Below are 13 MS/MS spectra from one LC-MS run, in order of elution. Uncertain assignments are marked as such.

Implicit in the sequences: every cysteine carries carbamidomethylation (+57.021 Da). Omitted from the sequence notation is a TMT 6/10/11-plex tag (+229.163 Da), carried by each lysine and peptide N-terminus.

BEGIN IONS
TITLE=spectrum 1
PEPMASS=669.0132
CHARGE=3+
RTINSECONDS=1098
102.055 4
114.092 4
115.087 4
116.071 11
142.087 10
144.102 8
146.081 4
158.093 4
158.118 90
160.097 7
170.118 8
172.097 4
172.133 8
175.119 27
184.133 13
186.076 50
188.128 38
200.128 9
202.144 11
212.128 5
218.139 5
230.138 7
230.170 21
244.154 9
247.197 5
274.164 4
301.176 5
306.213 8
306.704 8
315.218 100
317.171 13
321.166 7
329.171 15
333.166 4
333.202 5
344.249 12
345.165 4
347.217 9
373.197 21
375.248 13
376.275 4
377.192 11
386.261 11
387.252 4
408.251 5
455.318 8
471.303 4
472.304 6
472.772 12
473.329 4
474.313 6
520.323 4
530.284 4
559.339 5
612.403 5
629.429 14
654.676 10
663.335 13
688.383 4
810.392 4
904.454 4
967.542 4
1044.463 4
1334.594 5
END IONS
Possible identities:
- R(+0.98)TAEEEDEADPKR - probable, 90%
Labelled peaks: 102.055 -> imm. E, 158.093 -> y1-NH3, 175.119 -> y1, 230.170 -> cleaved tag, 306.704 -> y3-NH3++, 315.218 -> y3++, 387.252 -> b1, 408.251 -> y5++, 472.772 -> y6++, 530.284 -> y7++, 559.339 -> b3, 612.403 -> y3-NH3, 629.429 -> y3, 663.335 -> prec-NH3+++, 688.383 -> b4, 1044.463 -> b7-NH3

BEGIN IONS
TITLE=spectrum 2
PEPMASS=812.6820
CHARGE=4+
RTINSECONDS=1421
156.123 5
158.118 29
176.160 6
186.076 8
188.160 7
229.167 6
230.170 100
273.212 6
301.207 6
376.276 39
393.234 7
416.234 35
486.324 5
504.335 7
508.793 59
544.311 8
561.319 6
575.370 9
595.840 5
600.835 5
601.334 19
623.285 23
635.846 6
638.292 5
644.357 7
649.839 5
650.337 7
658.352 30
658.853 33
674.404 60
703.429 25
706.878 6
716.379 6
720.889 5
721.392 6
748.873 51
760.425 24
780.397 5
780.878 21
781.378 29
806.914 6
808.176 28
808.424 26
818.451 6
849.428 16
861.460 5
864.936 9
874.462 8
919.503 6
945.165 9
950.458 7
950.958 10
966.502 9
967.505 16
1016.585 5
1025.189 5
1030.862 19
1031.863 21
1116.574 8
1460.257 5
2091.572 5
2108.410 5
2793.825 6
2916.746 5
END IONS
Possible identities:
- ADAGKDANNPAEN(+0.98)GDAKTDQAQK isolated at M+1 - probable, 90%
Labelled peaks: 230.170 -> cleaved tag, 273.212 -> a1, 301.207 -> b1, 376.276 -> y1, 416.234 -> b2, 486.324 -> y2-H2O, 504.335 -> y2, 508.793 -> b6++, 544.311 -> b7++, 575.370 -> y3, 601.334 -> b8++, 649.839 -> b9-NH3++, 650.337 -> b9-NH3++ M+1, 658.352 -> b9++, 658.853 -> b9++ M+1, 674.404 -> y8++, 703.429 -> y4, 706.878 -> b10++, 760.425 -> y10++, 806.914 -> b12++, 808.176 -> prec-NH3++++, 808.424 -> prec-NH3++++ M+1, 818.451 -> y5, 919.503 -> y6, 950.458 -> b15++, 950.958 -> b15++ M+1, 966.502 -> y14++, 1016.585 -> b6

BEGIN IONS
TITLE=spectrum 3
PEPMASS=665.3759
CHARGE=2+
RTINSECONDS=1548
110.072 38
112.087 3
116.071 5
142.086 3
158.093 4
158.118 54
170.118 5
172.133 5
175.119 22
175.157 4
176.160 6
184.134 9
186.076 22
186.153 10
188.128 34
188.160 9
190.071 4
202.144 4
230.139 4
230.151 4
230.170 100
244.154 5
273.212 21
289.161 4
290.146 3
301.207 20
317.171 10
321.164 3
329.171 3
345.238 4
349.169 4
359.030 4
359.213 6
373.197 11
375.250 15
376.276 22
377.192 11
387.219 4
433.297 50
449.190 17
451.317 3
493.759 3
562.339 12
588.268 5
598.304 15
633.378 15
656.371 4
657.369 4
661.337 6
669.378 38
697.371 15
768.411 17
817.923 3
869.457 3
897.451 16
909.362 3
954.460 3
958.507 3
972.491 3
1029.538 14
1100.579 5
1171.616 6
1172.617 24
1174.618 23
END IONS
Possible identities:
- AAD(-18.01)EVAEGK - likely, 75%
- AADE(-18.01)VAEGK - unlikely, 15%
Labelled peaks for the first candidate: 230.170 -> cleaved tag, 273.212 -> a1, 301.207 -> b1, 376.276 -> y1, 433.297 -> y2, 562.339 -> y3, 598.304 -> b4, 633.378 -> y4, 656.371 -> prec-H2O++, 669.378 -> a5, 697.371 -> b5, 768.411 -> b6, 869.457 -> a7, 897.451 -> b7, 958.507 -> y7, 1029.538 -> y8

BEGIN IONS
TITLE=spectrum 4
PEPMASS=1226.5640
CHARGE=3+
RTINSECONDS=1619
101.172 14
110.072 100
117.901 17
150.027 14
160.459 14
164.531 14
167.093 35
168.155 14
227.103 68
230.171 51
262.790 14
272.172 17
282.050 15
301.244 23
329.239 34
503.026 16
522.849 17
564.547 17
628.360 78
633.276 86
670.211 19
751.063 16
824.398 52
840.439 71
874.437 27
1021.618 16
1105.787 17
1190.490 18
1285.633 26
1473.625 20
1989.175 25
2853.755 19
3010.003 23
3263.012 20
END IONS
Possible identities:
- VGQNPDTASQ(+0.98)GHPEVQAPSQTGSPEAENGCGSPR isolated at M+1 - unlikely, 20%
- VGQNPDTASQ(+0.98)GHPEVQAPSQTGSPEAEN(+0.98)GCGSPR - unlikely, 20%
- VGQNPDTASQGHPEVQ(+0.98)APSQTGSPEAENGCGSPR isolated at M+1 - unlikely, 5%
- VGQNPDTASQGHPEVQ(+0.98)APSQTGSPEAEN(+0.98)GCGSPR - unlikely, 5%
Labelled peaks for the first candidate: 110.072 -> imm. H, 227.103 -> PE internal, 230.171 -> cleaved tag, 272.172 -> y2, 301.244 -> a1, 329.239 -> b1, 628.360 -> b4, 633.276 -> y6, 840.439 -> b6, 874.437 -> b15++, 1285.633 -> b11

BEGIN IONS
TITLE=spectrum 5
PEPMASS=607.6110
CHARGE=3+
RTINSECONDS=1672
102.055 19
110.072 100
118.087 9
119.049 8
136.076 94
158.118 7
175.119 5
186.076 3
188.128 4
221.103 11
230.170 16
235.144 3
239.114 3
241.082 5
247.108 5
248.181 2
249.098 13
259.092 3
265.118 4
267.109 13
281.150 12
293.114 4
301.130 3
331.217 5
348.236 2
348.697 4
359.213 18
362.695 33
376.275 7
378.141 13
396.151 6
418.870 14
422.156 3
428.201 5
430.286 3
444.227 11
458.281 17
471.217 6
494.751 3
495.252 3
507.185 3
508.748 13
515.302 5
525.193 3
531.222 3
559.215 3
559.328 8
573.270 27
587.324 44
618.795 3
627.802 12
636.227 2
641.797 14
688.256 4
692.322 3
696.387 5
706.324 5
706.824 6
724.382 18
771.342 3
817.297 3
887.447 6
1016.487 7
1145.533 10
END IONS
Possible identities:
- EVEHYEEHEEYV - confident, 99%
Labelled peaks: 102.055 -> imm. E, 110.072 -> imm. H, 118.087 -> y1, 136.076 -> imm. Y, 230.170 -> cleaved tag, 239.114 -> EH-CO internal, 241.082 -> EE-H2O internal, 249.098 -> EH-H2O internal, 259.092 -> EE internal, 265.118 -> YE-CO internal, 267.109 -> EH internal, 281.150 -> y2, 293.114 -> YE internal, 301.130 -> HY internal, 331.217 -> a1, 359.213 -> b1, 362.695 -> b4++, 378.141 -> EEH-H2O internal, 396.151 -> EEH internal, 422.156 -> YEE internal, 430.286 -> a2, 444.227 -> b5++, 458.281 -> b2, 508.748 -> b6++, 525.193 -> EEHE internal, 559.215 -> EHYE internal, 559.328 -> a3, 573.270 -> b7++, 587.324 -> b3, 641.797 -> b8++, 696.387 -> a4, 706.324 -> b9++, 706.824 -> b9++ M+1, 724.382 -> b4, 887.447 -> b5, 1016.487 -> b6, 1145.533 -> b7

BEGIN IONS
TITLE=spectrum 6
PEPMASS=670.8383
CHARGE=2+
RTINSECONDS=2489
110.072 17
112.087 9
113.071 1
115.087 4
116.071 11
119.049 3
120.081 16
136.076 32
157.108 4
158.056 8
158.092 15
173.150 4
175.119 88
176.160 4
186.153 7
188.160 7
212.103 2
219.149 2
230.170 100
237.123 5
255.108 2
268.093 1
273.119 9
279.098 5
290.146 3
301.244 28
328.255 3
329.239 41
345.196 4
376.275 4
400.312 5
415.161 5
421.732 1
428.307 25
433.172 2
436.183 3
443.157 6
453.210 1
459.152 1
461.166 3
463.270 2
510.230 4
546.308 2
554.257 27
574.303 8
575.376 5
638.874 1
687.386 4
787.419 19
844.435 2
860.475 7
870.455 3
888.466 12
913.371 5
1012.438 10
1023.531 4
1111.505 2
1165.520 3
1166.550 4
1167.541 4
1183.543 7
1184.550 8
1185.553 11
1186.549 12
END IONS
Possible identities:
- VVFD(-18.01)DTYDR - possible, 45%
- VVFDD(-18.01)TYDR - possible, 45%
Labelled peaks for the first candidate: 112.087 -> imm. R-NH3, 120.081 -> imm. F, 136.076 -> imm. Y, 157.108 -> y1-H2O, 158.092 -> y1-NH3, 175.119 -> y1, 230.170 -> cleaved tag, 273.119 -> y2-NH3, 279.098 -> YD internal, 290.146 -> y2, 301.244 -> a1, 329.239 -> b1, 400.312 -> a2, 428.307 -> b2, 436.183 -> y3-NH3, 453.210 -> y3, 461.166 -> FD(-18.01)DT internal, 554.257 -> y4, 575.376 -> b3, 787.419 -> b5, 860.475 -> a6, 870.455 -> b6-H2O, 888.466 -> b6, 913.371 -> y7, 1012.438 -> y8, 1166.550 -> b8

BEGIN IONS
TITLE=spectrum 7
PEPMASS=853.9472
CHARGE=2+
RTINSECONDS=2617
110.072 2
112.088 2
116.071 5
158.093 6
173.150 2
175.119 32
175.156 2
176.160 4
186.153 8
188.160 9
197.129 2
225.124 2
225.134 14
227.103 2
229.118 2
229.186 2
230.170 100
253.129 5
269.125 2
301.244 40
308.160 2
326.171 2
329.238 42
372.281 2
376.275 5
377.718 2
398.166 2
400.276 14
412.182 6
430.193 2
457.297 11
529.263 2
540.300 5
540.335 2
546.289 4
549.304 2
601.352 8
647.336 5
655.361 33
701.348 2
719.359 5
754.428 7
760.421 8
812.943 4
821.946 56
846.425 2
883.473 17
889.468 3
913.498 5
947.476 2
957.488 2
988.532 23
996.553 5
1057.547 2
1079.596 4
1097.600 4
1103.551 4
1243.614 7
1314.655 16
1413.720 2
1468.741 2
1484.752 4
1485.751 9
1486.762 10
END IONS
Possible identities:
- VAGM(+15.99)DVELTVE(+14.02)ER - possible, 45%
- VAGM(+15.99)DVELTVEE(+14.02)R - possible, 45%
Labelled peaks for the first candidate: 112.088 -> imm. R-NH3, 158.093 -> y1-NH3, 175.119 -> y1, 230.170 -> cleaved tag, 301.244 -> a1, 329.238 -> b1, 372.281 -> a2, 400.276 -> b2, 430.193 -> y3-NH3, 457.297 -> b3, 529.263 -> y4-NH3, 540.335 -> b4-CH4SO, 546.289 -> y4, 647.336 -> y5, 655.361 -> b5-CH4SO, 701.348 -> b5-H2O, 719.359 -> b5, 754.428 -> b6-CH4SO, 760.421 -> y6, 821.946 -> prec-CH4SO++, 883.473 -> b7-CH4SO, 889.468 -> y7, 947.476 -> b7, 988.532 -> y8, 996.553 -> b8-CH4SO, 1097.600 -> b9-CH4SO, 1103.551 -> y9, 1243.614 -> y11-CH4SO, 1314.655 -> y12-CH4SO

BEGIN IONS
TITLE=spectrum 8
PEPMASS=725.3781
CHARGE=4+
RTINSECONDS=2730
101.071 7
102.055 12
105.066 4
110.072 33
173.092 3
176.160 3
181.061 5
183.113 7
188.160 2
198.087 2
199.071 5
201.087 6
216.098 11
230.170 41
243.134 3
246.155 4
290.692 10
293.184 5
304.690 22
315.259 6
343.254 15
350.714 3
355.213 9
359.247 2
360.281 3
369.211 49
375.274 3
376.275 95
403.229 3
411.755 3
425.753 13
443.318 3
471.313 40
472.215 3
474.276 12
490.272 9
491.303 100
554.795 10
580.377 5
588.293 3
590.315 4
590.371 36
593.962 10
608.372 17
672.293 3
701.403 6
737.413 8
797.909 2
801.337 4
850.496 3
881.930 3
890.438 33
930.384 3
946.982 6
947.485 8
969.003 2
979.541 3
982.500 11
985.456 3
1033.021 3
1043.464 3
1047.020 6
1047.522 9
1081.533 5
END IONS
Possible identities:
- IQHELEEAEERADIAESQVN(+0.98)K isolated at M+1 - probable, 90%
Labelled peaks: 101.071 -> imm. Q, 102.055 -> imm. E, 110.072 -> imm. H, 173.092 -> EA-CO internal, 198.087 -> SQ-H2O internal, 201.087 -> EA internal, 216.098 -> SQ internal, 230.170 -> cleaved tag, 243.134 -> EL internal, 246.155 -> y2++, 304.690 -> b3++, 315.259 -> a1, 343.254 -> b1, 359.247 -> y1-NH3, 369.211 -> b4++, 376.275 -> y1, 425.753 -> b5++, 443.318 -> a2, 471.313 -> b2, 472.215 -> ERAD internal, 474.276 -> y2-NH3, 490.272 -> b6++, 491.303 -> y2, 554.795 -> b7++, 580.377 -> a3, 590.315 -> b8++, 590.371 -> y3, 593.962 -> b13+++, 608.372 -> b3, 701.403 -> y4-NH3, 737.413 -> b4, 850.496 -> b5, 881.930 -> b13-NH3++, 890.438 -> b13++, 946.982 -> b14++, 947.485 -> b14++ M+1, 979.541 -> b6, 982.500 -> b15++, 1047.020 -> b16++, 1047.522 -> b16++ M+1, 1081.533 -> b17-H2O++

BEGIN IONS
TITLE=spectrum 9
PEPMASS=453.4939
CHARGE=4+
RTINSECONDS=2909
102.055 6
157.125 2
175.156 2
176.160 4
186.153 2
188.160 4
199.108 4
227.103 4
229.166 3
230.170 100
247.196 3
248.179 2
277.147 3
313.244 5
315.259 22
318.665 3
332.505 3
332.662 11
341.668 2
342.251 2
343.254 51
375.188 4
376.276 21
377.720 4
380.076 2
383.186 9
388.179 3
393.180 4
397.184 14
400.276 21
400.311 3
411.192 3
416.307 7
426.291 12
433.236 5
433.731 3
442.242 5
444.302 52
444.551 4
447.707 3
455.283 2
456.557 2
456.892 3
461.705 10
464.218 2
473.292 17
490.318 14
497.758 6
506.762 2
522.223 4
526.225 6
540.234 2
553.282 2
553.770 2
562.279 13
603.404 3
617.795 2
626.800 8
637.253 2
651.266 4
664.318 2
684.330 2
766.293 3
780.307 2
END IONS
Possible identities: none found

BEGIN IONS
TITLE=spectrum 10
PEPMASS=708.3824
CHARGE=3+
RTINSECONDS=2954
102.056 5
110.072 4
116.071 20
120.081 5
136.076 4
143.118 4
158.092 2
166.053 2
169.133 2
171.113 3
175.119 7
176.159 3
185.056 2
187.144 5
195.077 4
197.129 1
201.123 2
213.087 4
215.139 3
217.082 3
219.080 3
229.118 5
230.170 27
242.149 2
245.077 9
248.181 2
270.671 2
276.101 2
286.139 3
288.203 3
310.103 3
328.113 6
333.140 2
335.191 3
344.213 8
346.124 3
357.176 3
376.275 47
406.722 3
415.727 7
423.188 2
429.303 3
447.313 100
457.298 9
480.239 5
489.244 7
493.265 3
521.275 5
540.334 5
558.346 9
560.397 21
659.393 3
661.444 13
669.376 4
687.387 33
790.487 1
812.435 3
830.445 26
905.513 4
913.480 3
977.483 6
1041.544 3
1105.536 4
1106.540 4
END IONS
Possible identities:
- NLTEE(+14.02)M(+15.99)AGLDETIAK - probable, 90%
Labelled peaks: 102.056 -> imm. E, 143.118 -> GL-CO internal, 171.113 -> GL internal, 187.144 -> LT-CO internal, 197.129 -> LT-H2O internal, 201.123 -> LD-CO internal, 215.139 -> LT internal, 217.082 -> DE-CO internal, 219.080 -> M(+15.99)A internal, 229.118 -> LD internal, 230.170 -> cleaved tag, 242.149 -> AGL internal, 245.077 -> DE internal, 276.101 -> M(+15.99)AG internal, 286.139 -> GLD internal, 328.113 -> DET-H2O internal, 344.213 -> b1, 346.124 -> DET internal, 357.176 -> AGLD internal, 376.275 -> y1, 429.303 -> a2, 447.313 -> y2, 457.298 -> b2, 540.334 -> b3-H2O, 558.346 -> b3, 560.397 -> y3, 659.393 -> a4, 661.444 -> y4, 669.376 -> b4-H2O, 687.387 -> b4, 790.487 -> y5, 812.435 -> b5-H2O, 830.445 -> b5, 905.513 -> y6, 913.480 -> b6-CH4SO, 977.483 -> b6, 1041.544 -> b8-CH4SO, 1105.536 -> b8, 1106.540 -> b8 M+1

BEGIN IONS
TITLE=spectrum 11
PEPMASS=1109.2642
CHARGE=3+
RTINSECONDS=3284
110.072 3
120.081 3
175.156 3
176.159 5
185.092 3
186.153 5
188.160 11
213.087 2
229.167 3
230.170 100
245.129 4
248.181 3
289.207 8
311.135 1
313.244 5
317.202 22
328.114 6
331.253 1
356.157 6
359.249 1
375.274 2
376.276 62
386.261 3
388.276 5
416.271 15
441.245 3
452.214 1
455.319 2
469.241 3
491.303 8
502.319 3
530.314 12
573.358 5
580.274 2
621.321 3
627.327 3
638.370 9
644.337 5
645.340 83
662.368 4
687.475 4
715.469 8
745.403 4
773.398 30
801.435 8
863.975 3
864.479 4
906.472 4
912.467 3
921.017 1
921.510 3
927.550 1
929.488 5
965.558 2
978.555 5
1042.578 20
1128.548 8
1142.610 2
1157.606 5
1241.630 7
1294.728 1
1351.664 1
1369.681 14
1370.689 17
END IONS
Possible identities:
- SVNDQPSGNLPFLKPDDIQYFDK isolated at M+1 - probable, 90%
Labelled peaks: 120.081 -> imm. F, 185.092 -> PS internal, 213.087 -> PD internal, 230.170 -> cleaved tag, 245.129 -> PF internal, 289.207 -> a1, 317.202 -> b1, 328.114 -> PDD internal, 356.157 -> PSGN internal, 359.249 -> y1-NH3, 376.276 -> y1, 388.276 -> a2, 416.271 -> b2, 455.319 -> KP internal, 469.241 -> PSGNL internal, 491.303 -> y2, 502.319 -> a3, 530.314 -> b3, 627.327 -> b4-H2O, 638.370 -> y3, 645.340 -> b4, 715.469 -> PFLK internal, 745.403 -> a5, 773.398 -> b5, 801.435 -> y4, 863.975 -> y10++, 864.479 -> y10++ M+1, 912.467 -> y5-NH3, 927.550 -> PFLKPD internal, 929.488 -> y5, 978.555 -> b14++, 1042.578 -> y6, 1128.548 -> b9, 1157.606 -> y7, 1241.630 -> b10, 1351.664 -> y9-H2O, 1369.681 -> y9, 1370.689 -> y9 M+1

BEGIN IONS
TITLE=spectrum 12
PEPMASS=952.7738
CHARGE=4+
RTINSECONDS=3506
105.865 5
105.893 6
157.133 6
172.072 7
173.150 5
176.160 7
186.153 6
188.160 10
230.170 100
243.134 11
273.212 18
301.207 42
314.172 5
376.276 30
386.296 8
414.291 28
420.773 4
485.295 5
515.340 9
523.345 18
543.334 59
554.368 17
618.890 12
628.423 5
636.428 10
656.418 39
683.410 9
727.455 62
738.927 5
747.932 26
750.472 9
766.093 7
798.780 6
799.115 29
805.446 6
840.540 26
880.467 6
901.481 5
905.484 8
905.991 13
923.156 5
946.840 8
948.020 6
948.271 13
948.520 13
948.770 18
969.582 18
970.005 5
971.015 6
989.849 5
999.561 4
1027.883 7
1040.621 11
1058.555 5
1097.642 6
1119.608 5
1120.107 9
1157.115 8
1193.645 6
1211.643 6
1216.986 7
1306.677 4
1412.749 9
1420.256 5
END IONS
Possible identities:
- ALELAIEAGAEDVKEAEDEEEKNLFK isolated at M+1 - probable, 90%
Labelled peaks: 230.170 -> cleaved tag, 243.134 -> LE internal, 273.212 -> a1, 301.207 -> b1, 314.172 -> ELA internal, 376.276 -> y1, 386.296 -> a2, 414.291 -> b2, 515.340 -> a3, 523.345 -> y2, 543.334 -> b3, 554.368 -> y5++, 618.890 -> y6++, 628.423 -> a4, 636.428 -> y3, 656.418 -> b4, 683.410 -> y7++, 727.455 -> b5, 738.927 -> y8-H2O++, 747.932 -> y8++, 750.472 -> y4, 766.093 -> y13+++, 799.115 -> y14+++, 805.446 -> y9++, 840.540 -> b6, 880.467 -> y16+++, 905.484 -> y11++, 905.991 -> y11++ M+1, 923.156 -> y18+++, 946.840 -> y19+++, 948.020 -> prec-H2O++++, 948.271 -> prec-NH3++++, 948.520 -> prec-NH3++++ M+1, 948.770 -> prec-NH3++++ M+2, 969.582 -> b7, 970.005 -> y12++, 989.849 -> y20+++, 999.561 -> b15++, 1040.621 -> b8, 1097.642 -> b9, 1157.115 -> b18++, 1412.749 -> b12

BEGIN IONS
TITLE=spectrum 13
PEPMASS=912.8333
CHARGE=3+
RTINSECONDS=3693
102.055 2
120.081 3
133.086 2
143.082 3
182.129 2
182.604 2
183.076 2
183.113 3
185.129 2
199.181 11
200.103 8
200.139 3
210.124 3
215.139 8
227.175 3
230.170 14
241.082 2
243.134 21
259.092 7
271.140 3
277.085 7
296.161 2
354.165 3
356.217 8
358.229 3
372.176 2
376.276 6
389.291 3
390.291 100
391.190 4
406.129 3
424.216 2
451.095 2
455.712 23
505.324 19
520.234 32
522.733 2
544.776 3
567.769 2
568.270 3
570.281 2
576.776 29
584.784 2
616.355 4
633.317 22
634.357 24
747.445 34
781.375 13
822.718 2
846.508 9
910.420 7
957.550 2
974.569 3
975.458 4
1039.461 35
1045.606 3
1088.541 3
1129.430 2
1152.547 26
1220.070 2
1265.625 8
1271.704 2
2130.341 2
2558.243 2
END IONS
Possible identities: no peptide assigned

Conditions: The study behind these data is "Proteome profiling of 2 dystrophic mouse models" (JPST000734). The sample derives from Mus musculus. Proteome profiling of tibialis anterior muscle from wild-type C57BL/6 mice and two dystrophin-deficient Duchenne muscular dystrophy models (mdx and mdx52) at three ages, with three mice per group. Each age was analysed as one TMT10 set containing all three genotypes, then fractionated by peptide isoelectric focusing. Digested with trypsin. Fragment spectra were generated by HCD and measured on Q Exactive.